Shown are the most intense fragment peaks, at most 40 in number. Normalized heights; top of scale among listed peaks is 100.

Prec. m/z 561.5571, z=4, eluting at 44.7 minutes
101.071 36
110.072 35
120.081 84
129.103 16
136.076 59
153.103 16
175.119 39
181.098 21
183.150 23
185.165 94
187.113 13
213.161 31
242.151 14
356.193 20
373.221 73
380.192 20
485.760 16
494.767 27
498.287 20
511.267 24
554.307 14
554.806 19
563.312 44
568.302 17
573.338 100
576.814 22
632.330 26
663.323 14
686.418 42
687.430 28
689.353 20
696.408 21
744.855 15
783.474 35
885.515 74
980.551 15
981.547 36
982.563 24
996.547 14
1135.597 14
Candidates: no peptide assigned
Neutral mass: 2242.199 Da

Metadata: Source organism: Saccharomyces cerevisiae. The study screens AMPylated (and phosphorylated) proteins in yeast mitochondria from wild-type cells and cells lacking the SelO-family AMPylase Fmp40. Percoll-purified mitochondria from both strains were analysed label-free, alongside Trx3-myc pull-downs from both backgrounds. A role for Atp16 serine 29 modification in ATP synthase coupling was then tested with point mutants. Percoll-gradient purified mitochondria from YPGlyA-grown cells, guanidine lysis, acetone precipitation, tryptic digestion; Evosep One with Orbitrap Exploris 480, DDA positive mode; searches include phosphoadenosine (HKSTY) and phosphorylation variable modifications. The sample: material: mitochondria; genotype: wild type; method: Orbitrap Exploris 480, DDA positive mode. For digestion, trypsin was used. The peptide ions were fragmented by HCD.